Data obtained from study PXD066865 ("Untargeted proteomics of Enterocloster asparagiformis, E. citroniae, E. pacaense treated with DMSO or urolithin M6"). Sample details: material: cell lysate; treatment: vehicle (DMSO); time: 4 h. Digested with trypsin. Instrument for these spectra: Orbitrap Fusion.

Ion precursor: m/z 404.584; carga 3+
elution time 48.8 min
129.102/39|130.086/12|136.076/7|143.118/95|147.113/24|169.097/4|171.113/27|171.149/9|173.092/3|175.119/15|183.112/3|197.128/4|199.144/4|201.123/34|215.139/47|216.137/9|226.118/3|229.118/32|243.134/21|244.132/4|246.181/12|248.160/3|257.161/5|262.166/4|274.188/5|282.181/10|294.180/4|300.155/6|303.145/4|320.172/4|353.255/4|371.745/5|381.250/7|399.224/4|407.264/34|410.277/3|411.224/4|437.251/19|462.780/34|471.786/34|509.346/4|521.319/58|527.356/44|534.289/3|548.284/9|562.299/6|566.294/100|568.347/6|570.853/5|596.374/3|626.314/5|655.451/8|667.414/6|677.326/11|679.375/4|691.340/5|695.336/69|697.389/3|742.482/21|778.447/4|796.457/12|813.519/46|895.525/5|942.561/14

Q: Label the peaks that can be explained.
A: y1 +K (147.113); y2 +V (246.181); y5 +PAI (527.356); y6 +K (655.451); y7 +S (742.482); y7++ (371.745); y8 +A (813.519); y8++ (407.264); y9 +E (942.561); y9++ (471.786); y10++ +V (521.319); y11++ +V (570.853); b2 +AV (171.113); b4 +VE (399.224); y1-H2O (129.102); y1-NH3 (130.086); y9-H2O++ (462.780); a2 (143.118); internal-PA (169.097); internal-VV-CO (171.149); internal-VV (199.144); internal-VE-CO (201.123); internal-SK (216.137); internal-VE (229.118); internal-PAI (282.181); internal-VEA (300.155); internal-PAIV (381.250); internal-KPAI (410.277)

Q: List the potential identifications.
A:
1) AVVEASKPAIVK (confident)